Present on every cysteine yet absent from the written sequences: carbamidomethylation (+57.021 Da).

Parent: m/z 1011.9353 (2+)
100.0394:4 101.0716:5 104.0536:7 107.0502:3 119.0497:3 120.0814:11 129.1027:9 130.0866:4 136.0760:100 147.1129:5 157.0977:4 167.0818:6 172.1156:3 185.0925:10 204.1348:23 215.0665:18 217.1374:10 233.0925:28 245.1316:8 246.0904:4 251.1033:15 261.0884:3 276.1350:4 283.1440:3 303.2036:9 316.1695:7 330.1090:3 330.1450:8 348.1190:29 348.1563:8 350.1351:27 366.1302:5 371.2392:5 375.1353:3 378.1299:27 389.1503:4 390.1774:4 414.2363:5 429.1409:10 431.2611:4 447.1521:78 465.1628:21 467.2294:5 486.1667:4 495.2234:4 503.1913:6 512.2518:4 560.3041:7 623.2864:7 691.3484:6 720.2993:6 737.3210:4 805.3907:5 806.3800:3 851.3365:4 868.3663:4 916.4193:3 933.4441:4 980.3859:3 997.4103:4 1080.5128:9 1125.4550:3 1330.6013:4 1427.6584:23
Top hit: (ac)-GDYSMPSYFQNMEQVGK
Probability: 99%
Elemental formula: C88H127N21O30S2
Theoretical neutral mass: 2021.8499 Da
Precursor mass error: +3.0 ppm
Matched intensity: 86%
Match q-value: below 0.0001
From protein: Glutaconyl-CoA decarboxylase subunit alpha (HMPREF9195_01433, A0AA87TER5)
Protein positions: 2-18
Precursor neutral mass: 2021.856 Da
Annotation: 100.0394 b1, 101.0716 imm(Q), 104.0536 imm(M), 120.0814 imm(F), 129.1027 y1-18, 130.0866 y1-17, 136.0760 imm(Y), 147.1129 y1, 157.0977 int VG, 167.0818 int PS-18, 185.0925 int PS, 204.1348 y2, 215.0665 b2, 233.0925 int YS-18, 246.0904 int NM, 251.1033 int YS, 261.0884 int ME, 276.1350 int FQ, 303.2036 y3, 330.1450 int PSY-18, 348.1190 int DYS-18, 348.1563 int PSY, 350.1351 a3, 366.1302 int DYS, 375.1353 int NME, 378.1299 b3, 389.1503 int MEQ, 390.1774 int FQN, 414.2363 y4-17, 431.2611 y4, 447.1521 b4-18, 465.1628 b4, 467.2294 y8^2+, 495.2234 int PSYF, 503.1913 int QNME, 560.3041 y5, 623.2864 int PSYFQ, 691.3484 y6, 737.3210 int PSYFQN, 805.3907 y7, 916.4193 y8-17, 933.4441 y8, 1080.5128 y9, 1330.6013 y11, 1427.6584 y12

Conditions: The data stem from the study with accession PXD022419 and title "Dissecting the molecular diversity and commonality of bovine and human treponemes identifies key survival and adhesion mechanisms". Experimental condition: material: cell pellet. Digested with trypsin. Analysis was carried out on Q Exactive.